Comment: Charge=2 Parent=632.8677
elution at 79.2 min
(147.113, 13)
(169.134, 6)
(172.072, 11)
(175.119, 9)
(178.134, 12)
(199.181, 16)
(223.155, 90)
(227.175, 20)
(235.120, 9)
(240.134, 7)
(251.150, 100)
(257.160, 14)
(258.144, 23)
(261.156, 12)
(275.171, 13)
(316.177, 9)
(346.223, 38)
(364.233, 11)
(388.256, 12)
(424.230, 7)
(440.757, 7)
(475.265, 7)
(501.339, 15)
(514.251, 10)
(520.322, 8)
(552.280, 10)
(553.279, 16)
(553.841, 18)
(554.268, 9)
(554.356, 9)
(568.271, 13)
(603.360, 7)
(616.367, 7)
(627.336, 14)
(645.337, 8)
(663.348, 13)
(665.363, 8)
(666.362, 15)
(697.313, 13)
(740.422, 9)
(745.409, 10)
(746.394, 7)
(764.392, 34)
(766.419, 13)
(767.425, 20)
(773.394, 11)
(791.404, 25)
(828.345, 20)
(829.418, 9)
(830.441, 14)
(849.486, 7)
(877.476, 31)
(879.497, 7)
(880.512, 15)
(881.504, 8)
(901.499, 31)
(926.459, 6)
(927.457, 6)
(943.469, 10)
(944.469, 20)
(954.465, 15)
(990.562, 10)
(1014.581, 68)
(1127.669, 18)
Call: HLLGVEDLLQK
Estimated confidence: 0.99
Molecular formula: C57H97N15O17
Matched intensity: 55%
Backbone bonds with an ion: 9 of 10
Protein match: Spectrin beta chain (Sptbn1, A6JQC5)
Protein's organism: Rattus norvegicus
Marked peaks: y1 (147.11) | LL-CO internal (199.18) | a2 (223.16) | LL internal (227.18) | b2 (251.15) | y2-H2O (257.16) | y2-NH3 (258.14) | y2 (275.17) | b3-H2O (346.22) | b3 (364.23) | y3 (388.26) | y4 (501.34) | b5 (520.32) | y5 (616.37) | y6 (745.41) | b7 (764.39) | a8 (849.49) | b8 (877.48) | y8 (901.50) | b9 (990.56) | y9 (1014.58) | y10 (1127.67)

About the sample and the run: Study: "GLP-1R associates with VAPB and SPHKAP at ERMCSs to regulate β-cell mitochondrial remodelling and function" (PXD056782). The biological material was derived from Rattus norvegicus. Proteolysis was carried out with trypsin. Fragment spectra were generated by HCD and measured on Q Exactive.